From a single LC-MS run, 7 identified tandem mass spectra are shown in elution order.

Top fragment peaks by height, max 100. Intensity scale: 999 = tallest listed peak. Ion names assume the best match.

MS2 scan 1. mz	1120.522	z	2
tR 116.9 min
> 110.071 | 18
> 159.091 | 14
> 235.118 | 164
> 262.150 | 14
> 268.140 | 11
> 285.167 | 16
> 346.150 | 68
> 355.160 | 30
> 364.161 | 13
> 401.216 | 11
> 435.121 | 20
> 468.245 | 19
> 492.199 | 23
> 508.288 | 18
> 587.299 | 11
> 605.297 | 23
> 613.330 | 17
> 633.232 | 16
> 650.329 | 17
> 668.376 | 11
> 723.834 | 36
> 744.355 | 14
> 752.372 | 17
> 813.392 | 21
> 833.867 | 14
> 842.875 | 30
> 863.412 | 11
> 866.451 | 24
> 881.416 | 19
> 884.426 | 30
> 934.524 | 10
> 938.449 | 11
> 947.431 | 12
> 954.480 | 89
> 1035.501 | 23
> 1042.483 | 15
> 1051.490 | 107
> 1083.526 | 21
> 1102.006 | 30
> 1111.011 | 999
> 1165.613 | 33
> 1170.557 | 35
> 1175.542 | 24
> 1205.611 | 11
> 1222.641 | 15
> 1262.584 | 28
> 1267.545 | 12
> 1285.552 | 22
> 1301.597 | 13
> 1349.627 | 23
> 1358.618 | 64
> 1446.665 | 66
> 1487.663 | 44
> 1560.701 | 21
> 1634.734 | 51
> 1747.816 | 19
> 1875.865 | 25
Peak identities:
262.150,y2 +SR
508.288,y4 +FV
954.480,y7 +PWY
1083.526,y8 +E
1170.557,y9 +S
1301.597,y10 +M
1358.618,y11 +G
1487.663,y12 +E
1634.734,y13 +F
1747.816,y14 +L
1875.865,y15 +Q
1051.490,y17²⁺ +PE
235.118,b2 +HP
364.161,b3 +E
752.372,b6 +QLF
881.416,b7 +E
1285.552,b11
1042.483,y17-H2O²⁺
346.150,b3-H2O
587.299,b5-H2O
863.412,b7-H2O
1267.545,b11-H2O
1111.011,precursor-H2O²⁺
355.160,PEQ internal
468.245,PEQL internal
744.355,PEQLFE internal
110.071,imm. H
159.091,imm. W
Hits:
1. HPEQLFEGMSEPWYFVSR selected as M+1 (prob. 99%)

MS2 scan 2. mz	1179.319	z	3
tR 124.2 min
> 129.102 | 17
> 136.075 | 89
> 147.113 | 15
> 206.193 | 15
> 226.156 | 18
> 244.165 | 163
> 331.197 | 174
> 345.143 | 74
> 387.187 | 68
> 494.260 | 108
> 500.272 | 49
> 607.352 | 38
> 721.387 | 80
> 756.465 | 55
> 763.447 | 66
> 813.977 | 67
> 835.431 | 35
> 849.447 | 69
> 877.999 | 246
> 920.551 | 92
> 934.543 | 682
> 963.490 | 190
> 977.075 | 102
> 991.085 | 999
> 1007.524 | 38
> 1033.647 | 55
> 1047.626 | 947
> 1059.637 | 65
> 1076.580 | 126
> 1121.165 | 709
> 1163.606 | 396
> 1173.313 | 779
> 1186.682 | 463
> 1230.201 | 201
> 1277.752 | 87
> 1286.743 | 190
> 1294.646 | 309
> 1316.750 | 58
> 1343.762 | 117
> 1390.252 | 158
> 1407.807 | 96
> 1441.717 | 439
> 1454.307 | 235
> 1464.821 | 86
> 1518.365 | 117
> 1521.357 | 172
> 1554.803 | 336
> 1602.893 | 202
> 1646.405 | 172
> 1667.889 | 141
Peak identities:
147.113,y1 +K
244.165,y2 +P
331.197,y3 +S
494.260,y4 +Y
607.352,y5 +I
721.387,y6 +N
849.447,y7 +Q
963.490,y8 +N
1076.580,y9 +L
1163.606,y10 +S
1294.646,y11 +M
1441.717,y12 +F
1554.803,y13 +L
1667.889,y14 +I
1390.252,y23²⁺
1454.307,y24²⁺ +K
1518.365,y25²⁺ +K
387.187,b4
500.272,b5 +L
756.465,b7 +KK
1059.637,b9 +FR
763.447,b13²⁺
813.977,b14²⁺ +T
877.999,b15²⁺ +Q
934.543,b16²⁺ +L
991.085,b17²⁺ +I
1047.626,b18²⁺ +L
1121.165,b19²⁺ +F
1186.682,b20²⁺ +M
1230.201,b21²⁺ +S
1286.743,b22²⁺ +L
1343.762,b23²⁺ +N
1407.807,b24²⁺ +Q
1464.821,b25²⁺ +N
1521.357,b26²⁺ +I
1602.893,b27²⁺ +Y
1646.405,b28²⁺ +S
129.102,y1-H2O
226.156,y2-H2O
1277.752,b22-H2O²⁺
1173.313,precursor-NH3³⁺
136.075,imm. Y
Hits:
1. VSEALKKFRPQLQTQLILFMSLNQNIYSPK selected as M+1 (prob. 99%)

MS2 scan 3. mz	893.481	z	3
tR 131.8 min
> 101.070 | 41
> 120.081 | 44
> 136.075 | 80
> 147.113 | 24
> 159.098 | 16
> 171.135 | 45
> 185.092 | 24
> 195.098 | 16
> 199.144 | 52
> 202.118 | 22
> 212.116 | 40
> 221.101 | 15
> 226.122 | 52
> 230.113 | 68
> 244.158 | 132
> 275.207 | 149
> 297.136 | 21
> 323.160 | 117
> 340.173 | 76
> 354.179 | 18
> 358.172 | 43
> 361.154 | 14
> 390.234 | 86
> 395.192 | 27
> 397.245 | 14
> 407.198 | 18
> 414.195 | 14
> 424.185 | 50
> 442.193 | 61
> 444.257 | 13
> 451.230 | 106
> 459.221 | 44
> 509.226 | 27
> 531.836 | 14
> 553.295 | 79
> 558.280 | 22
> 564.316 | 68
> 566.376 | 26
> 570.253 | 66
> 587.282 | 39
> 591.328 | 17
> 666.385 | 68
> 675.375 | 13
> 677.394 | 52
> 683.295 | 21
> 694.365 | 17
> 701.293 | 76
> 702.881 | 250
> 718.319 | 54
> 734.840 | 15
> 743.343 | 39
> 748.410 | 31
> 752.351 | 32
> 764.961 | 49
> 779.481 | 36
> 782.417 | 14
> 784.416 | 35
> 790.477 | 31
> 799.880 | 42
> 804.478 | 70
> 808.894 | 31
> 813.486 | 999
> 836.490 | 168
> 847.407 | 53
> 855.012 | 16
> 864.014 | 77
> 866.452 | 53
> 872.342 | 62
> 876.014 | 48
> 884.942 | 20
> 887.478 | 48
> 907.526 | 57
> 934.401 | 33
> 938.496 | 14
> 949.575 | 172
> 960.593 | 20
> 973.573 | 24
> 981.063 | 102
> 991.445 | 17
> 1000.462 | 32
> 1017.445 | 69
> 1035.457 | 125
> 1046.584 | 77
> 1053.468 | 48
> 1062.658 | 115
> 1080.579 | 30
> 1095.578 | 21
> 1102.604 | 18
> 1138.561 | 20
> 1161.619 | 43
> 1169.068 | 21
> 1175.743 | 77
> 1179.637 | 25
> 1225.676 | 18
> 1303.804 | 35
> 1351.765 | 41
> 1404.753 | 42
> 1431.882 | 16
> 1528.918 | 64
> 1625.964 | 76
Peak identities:
147.113,y1 +K
275.207,y2 +K
390.234,y3 +N[Deamidated]
553.295,y4 +Y
666.385,y5 +I
836.490,y7 +GI
949.575,y8 +L
1062.658,y9 +I
531.836,y9²⁺
1175.743,y10 +L
1303.804,y11 +Q
1528.918,y13 +PQ
764.961,y13²⁺
1625.964,y14 +P
813.486,y14²⁺
864.014,y15²⁺ +T
907.526,y16²⁺ +S
981.063,y17²⁺ +F
1046.584,y18²⁺ +M
230.113,b2 +QT
358.172,b3 +Q
459.221,b4 +T
587.282,b5 +Q
718.319,b6 +M
1053.468,b9 +FST
855.012,y15-H2O²⁺
442.193,b4-NH3
570.253,b5-NH3
701.293,b6-NH3
934.401,b8-H2O
1035.457,b9-H2O
101.070,a1
202.118,a2
887.478,precursor-H2O³⁺
354.179,PQQ internal
361.154,TQM internal
451.230,PPQQ internal
564.316,PPQQL internal
120.081,imm. F
136.075,imm. Y
Hits:
1. QTQTQMFSTPPQQLILGIIYN[Deamidated]KK (prob. 99%)

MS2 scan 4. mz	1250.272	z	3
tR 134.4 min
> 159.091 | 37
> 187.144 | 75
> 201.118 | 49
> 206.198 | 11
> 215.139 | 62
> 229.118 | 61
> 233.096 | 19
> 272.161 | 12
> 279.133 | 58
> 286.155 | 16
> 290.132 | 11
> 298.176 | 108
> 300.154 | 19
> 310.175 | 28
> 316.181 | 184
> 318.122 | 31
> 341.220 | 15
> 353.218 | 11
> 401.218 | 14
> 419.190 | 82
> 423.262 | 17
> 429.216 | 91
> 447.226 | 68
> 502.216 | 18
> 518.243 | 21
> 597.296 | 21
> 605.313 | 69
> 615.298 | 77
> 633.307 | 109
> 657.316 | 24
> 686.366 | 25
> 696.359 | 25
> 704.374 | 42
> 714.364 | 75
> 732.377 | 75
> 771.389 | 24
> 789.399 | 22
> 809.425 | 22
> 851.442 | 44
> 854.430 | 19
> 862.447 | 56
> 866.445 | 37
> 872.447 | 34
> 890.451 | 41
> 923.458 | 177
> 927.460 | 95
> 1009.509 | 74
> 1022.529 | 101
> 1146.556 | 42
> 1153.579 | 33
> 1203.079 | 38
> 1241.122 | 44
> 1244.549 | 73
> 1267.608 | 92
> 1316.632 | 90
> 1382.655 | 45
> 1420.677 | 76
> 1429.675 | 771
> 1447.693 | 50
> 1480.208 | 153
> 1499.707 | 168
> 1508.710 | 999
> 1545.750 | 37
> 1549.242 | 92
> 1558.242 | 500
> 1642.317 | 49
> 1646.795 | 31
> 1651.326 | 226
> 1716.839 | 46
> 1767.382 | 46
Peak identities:
310.175,y2 +YK
423.262,y3 +L
809.425,y7
866.445,y8 +G
923.458,y9 +G
1022.529,y10 +V
1153.579,y11 +M
1267.608,y12 +N
1382.655,y13 +D
1203.079,y21²⁺
1316.632,y24²⁺ +GGI
1429.675,y26²⁺ +PE
1480.208,y27²⁺ +T
1508.710,y28²⁺ +G
1558.242,y29²⁺ +V
1716.839,y31²⁺ +MW
215.139,b2 +TL
316.181,b3 +T
447.226,b4 +M
633.307,b5 +W
732.377,b6 +V
789.399,b7 +G
890.451,b8 +T
1420.677,y26-H2O²⁺
1499.707,y28-H2O²⁺
1549.242,y29-H2O²⁺
298.176,b3-H2O
429.216,b4-H2O
615.298,b5-H2O
714.364,b6-H2O
771.389,b7-H2O
872.447,b8-H2O
187.144,a2
605.313,a5
862.447,a8
233.096,TM internal
286.155,WV internal
341.220,GGIL internal
518.243,TMWV internal
159.091,imm. W
Hits:
1. TLTMWVGTPEGGILHFPTYTYDNMVGGGNTNLYK selected as M+1 (prob. 99%)

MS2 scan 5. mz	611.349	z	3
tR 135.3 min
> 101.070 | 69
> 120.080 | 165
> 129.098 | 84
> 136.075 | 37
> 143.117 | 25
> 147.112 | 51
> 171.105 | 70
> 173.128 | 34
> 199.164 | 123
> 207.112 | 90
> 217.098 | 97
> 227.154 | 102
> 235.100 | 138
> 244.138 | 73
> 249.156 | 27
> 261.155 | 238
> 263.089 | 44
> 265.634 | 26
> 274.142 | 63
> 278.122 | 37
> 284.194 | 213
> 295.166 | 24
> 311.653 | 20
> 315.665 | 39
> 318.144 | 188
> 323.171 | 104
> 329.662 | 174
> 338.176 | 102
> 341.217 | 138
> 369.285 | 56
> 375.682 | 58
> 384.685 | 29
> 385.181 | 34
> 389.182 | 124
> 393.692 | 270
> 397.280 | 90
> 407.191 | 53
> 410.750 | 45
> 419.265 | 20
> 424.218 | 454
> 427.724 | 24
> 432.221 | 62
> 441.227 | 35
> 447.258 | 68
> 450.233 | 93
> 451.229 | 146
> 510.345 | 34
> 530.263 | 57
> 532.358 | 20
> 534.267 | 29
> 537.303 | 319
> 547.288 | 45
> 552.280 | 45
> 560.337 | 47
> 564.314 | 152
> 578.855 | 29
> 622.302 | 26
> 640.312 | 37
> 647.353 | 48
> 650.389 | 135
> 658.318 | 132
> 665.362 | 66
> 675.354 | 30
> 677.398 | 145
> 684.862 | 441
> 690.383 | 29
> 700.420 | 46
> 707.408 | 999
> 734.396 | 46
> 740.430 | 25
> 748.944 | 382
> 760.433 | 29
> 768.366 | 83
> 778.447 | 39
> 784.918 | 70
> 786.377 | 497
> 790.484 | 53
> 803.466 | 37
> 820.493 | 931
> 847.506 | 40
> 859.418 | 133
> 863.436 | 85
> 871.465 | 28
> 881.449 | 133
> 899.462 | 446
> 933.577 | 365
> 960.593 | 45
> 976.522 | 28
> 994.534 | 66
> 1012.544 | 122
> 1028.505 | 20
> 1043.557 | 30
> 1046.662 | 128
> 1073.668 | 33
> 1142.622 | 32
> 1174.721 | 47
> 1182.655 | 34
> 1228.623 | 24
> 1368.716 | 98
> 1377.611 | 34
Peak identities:
147.112,y1 +K
261.155,y2 +N
424.218,y3 +Y
537.303,y4 +I
650.389,y5 +I
707.408,y6 +G
820.493,y7 +L
410.750,y7²⁺
933.577,y8 +I
1046.662,y9 +L
1174.721,y10 +Q
700.420,y12²⁺ +PQ
748.944,y13²⁺ +P
530.263,b5
658.318,b6 +Q
786.377,b7 +Q
899.462,b8 +L
1012.544,b9 +I
1182.655,b11 +LG
407.191,y3-NH3
690.383,y6-NH3
803.466,y7-NH3
740.430,y13-NH3²⁺
217.098,b2-H2O
318.144,b3-H2O
640.312,b6-H2O
768.366,b7-H2O
881.449,b8-H2O
994.534,b9-H2O
207.112,a2
871.465,a8
284.194,ILG internal
323.171,PPQ internal
397.280,LILG internal
447.258,GIIY internal
451.229,PPQQ internal
564.314,PPQQL internal
677.398,PPQQLI internal
101.070,imm. Q
120.080,imm. F
136.075,imm. Y
Hits:
1. FSTPPQQLILGIIYNK (prob. 99%)

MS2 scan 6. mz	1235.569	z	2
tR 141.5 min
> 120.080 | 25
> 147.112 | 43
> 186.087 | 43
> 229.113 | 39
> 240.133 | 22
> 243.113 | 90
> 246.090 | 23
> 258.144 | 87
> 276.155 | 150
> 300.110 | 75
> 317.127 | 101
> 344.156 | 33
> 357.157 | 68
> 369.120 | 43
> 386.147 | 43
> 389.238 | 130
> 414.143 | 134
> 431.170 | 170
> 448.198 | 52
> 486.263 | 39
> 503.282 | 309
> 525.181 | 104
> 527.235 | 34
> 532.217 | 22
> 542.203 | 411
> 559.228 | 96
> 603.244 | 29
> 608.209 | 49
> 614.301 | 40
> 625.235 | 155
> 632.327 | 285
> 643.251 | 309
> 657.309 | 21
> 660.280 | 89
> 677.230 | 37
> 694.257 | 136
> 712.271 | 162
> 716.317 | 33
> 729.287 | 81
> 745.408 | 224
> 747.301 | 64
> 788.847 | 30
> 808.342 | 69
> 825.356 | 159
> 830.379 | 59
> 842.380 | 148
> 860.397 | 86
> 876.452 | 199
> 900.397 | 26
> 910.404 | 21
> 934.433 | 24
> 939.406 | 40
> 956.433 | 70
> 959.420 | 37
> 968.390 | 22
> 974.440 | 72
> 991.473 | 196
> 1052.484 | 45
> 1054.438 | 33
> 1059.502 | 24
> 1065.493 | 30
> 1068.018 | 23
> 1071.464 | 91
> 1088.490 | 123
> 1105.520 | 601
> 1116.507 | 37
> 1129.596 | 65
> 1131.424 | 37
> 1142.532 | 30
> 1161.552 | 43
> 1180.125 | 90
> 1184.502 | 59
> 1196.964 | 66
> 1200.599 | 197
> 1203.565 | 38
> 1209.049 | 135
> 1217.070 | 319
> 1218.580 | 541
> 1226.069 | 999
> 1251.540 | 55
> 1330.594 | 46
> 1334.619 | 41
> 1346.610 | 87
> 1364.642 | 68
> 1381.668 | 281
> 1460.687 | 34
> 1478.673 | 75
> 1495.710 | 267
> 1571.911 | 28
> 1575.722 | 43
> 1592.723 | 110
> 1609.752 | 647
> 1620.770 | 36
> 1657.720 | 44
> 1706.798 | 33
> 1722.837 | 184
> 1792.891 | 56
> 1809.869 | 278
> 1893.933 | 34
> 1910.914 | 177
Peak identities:
147.112,y1 +K
276.155,y2 +E
389.238,y3 +I
503.282,y4 +N
632.327,y5 +E
745.408,y6 +L
876.452,y7 +M
991.473,y8 +D
1105.520,y9 +N
1381.668,y11 +YI
1495.710,y12 +N
1609.752,y13 +N
1722.837,y14 +I
1809.869,y15 +S
1910.914,y16 +T
1142.532,y19²⁺ +MNQ
186.087,b2 +QG
317.127,b3 +M
431.170,b4 +N
559.228,b5 +Q
660.280,b6 +T
747.301,b7 +S
860.397,b8 +I
974.440,b9 +N
1088.490,b10 +N
1251.540,b11 +Y
1364.642,b12 +I
1478.673,b13 +N
258.144,y2-H2O
1200.599,y10-H2O
1592.723,y13-NH3
1068.018,y18-H2O²⁺
414.143,b4-NH3
542.203,b5-NH3
643.251,b6-NH3
842.380,b8-H2O
956.433,b9-H2O
1071.464,b10-NH3
1346.610,b12-H2O
1226.069,precursor-H2O²⁺
246.090,MN internal
344.156,NQT internal
Hits:
1. QGMNQTSINNYINDMLENIEK selected as M+1 (prob. 99%)

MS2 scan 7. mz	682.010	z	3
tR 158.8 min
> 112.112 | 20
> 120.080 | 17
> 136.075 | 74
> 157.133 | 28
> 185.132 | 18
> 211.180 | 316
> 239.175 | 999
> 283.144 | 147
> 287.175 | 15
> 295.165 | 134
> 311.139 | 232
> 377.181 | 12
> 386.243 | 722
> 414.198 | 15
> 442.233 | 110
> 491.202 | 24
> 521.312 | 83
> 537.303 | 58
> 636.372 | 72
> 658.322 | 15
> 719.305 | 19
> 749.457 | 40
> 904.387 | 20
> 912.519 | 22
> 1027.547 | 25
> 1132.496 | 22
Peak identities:
537.303,y4
636.372,y5 +V
749.457,y6 +L
912.519,y7 +Y
1027.547,y8 +D
414.198,b4
658.322,b6 +PF
904.387,b8 +MD
1132.496,b10 +LD
157.133,a2
120.080,imm. F
136.075,imm. Y
Hits:
1. AINDPFMDLDYLVYNLK (prob. 90%)

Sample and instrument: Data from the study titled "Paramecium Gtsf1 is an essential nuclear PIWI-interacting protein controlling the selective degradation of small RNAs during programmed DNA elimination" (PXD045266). Organism(s): Paramecium triaurelia. The study asks how germline-specific scnRNAs are selected during programmed DNA elimination in Paramecium and identifies Gtsf1 as a Ptiwi09 partner. For the proteomics, 3xFLAG-Ptiwi09-expressing cells and non-transformed control cells near the onset of autogamy were used for anti-FLAG immunoprecipitation. Co-purified proteins were compared by label-free MS: four Ptiwi09 IP replicates against two control IP replicates. Sample details: strain: 51; material: whole cells; time: about 1.5 h before onset of autogamy; extract: anti-FLAG immunoprecipitation. Peptides were produced with trypsin as the protease. Data acquired on LTQ Orbitrap Elite.